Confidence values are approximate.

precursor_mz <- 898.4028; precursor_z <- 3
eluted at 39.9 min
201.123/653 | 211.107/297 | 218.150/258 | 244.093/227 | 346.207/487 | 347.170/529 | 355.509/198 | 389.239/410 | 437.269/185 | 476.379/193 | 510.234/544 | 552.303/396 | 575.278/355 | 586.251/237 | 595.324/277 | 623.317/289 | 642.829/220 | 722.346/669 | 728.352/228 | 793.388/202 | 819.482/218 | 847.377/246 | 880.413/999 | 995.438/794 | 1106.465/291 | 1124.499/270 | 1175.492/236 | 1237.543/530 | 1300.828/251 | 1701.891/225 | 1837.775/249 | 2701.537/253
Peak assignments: 201.12 [a2]; 211.11 [b2-H2O]; 218.15 [y2]; 244.09 [int. EN]; 346.21 [y4]; 575.28 [y6]; 722.35 [y7]; 793.39 [y8]; 880.41 [y9]; 995.44 [y10]; 1106.47 [y11-NH3]; 1237.54 [y12]
Sequence: EVENEQKQENDLNQDSAFNDGAAK (prob. 90%)
Elemental formula: C109H169N33O47 | Mass error: +0.6 ppm | Intensity explained: 50% | Cleavages seen: 8 of 23 | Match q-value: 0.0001 | Protein: Starch-binding domain-containing protein 1 (stbd1, A0A671W389) | Location: 565-588 | Order not fixed by the main ion series: E1-L12, N13-Q14, N19-D20, G21-A22, A23-K24

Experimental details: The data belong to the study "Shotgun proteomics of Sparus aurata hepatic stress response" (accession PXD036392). The origin of the sample is Sparus aurata. Conditions of this sample: material: liver; trial: overcrowding; time: 54 days. Protein digestion was performed with trypsin. Data acquired on Q Exactive.